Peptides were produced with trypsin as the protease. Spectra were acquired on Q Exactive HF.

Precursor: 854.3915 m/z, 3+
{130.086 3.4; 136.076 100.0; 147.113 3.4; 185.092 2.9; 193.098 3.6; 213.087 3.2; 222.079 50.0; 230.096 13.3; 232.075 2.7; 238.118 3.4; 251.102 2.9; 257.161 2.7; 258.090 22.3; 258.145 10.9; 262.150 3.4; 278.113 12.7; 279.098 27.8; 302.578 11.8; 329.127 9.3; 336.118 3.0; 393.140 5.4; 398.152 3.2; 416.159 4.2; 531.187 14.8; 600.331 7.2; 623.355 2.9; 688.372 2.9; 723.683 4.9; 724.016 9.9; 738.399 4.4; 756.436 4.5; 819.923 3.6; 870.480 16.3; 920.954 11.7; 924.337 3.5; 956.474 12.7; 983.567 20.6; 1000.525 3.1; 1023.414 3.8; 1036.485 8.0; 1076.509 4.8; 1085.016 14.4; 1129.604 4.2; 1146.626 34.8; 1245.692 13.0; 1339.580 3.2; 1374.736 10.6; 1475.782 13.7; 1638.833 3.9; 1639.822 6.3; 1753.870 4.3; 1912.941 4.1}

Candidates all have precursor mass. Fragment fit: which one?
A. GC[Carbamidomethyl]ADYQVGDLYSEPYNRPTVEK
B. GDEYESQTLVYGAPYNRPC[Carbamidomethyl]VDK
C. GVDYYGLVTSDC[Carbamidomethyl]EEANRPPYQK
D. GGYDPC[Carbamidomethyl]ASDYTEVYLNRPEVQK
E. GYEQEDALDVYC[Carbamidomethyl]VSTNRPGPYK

Option D.

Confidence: high, 99%
Annotation: y1-NH3 at 130.086; immonium Y at 136.076; y1 at 147.113; int. DP-CO at 185.092; int. DP at 213.087; int. PC[Carbamidomethyl]-CO at 230.096; int. C[Carbamidomethyl]A at 232.075; int. YD-CO at 251.102; y2-H2O at 257.161; int. PC[Carbamidomethyl] at 258.090; y2-NH3 at 258.145; b3 at 278.113; int. YD at 279.098; int. PC[Carbamidomethyl]A at 329.127; int. GYD at 336.118; b4 at 393.140; int. PC[Carbamidomethyl]AS at 416.159; int. PC[Carbamidomethyl]ASD at 531.187; y5 at 600.331; y10²⁺ at 623.355; y12²⁺ at 738.399; y6 at 756.436; y13²⁺ at 819.923; y7 at 870.480; y15²⁺ at 920.954; y16²⁺ at 956.474; y8 at 983.567; y17²⁺ at 1036.485; y18-NH3²⁺ at 1076.509; y18²⁺ at 1085.016; y9-NH3 at 1129.604; y9 at 1146.626; y10 at 1245.692; y11 at 1374.736; y12 at 1475.782; y13 at 1638.833; y13 M+1 at 1639.822; y14 at 1753.870